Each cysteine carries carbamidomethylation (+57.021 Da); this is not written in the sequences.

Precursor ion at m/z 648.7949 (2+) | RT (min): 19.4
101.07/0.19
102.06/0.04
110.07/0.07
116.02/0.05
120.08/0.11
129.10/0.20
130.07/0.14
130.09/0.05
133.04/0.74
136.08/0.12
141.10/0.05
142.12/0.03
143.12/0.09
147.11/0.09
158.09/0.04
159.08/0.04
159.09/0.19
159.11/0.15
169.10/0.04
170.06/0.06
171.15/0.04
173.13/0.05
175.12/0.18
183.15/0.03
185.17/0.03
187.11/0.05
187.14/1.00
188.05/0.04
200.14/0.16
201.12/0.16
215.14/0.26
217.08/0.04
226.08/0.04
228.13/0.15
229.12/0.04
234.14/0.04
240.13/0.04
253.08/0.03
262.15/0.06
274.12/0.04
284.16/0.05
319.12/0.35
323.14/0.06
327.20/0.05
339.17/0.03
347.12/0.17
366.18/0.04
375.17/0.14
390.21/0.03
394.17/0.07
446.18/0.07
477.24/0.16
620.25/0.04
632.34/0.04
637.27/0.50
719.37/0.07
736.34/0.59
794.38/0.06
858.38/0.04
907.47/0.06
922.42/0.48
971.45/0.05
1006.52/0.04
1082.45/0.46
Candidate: TLCWVCSQSR - 99%
Mods: only the fixed ones; Formula: C53H85N17O17S2; Precursor mass error: +0.1 ppm; Intensity explained: 66%; Bonds covered: 8 of 9; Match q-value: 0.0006; Source protein: E3 ubiquitin-protein ligase TRIM21 (PAL_GLEAN10000640, L5L2E9); Position in protein: 109-118; Organism: Pteropus alecto; Order not fixed by the main ion series: T1-L2
Matched peaks: imm. Q = 101.07 | imm. C(cam) = 133.04 | y1-NH3 = 158.09 | imm. W = 159.09 | y1 = 175.12 | a2 = 187.14 | b2 = 215.14 | y2 = 262.15 | internal LC = 274.12 | internal CW-CO = 319.12 | internal CW = 347.12 | b3 = 375.17 | y3 = 390.21 | internal CWV = 446.18 | y4 = 477.24 | y5-NH3 = 620.25 | y5 = 637.27 | y6 = 736.34 | y7 = 922.42 | y8 = 1082.45

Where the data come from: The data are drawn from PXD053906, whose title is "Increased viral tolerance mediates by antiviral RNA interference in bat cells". Sample: Pteropus alecto. PaKi cells infected with SINV-GFP (MOI 0.5, 24 h); lysates immunoprecipitated with J2 anti-dsRNA or IgG on Protein A/G beads, eluted in SDS buffer; nanoLC-MS/MS on Easy-nLC 1000 with Q Exactive; label-free intensity quantification. Recorded for this sample: strain: PaKi (bat kidney cell line); material: cell lysate immunoprecipitate; treatment: Sindbis virus (SINV-GFP) infection; dose: MOI 0.5; time: 24 h post infection; extract: IgG control pull-down. Enzyme: trypsin. Mass spectrometer Q Exactive HF, fragmentation HCD.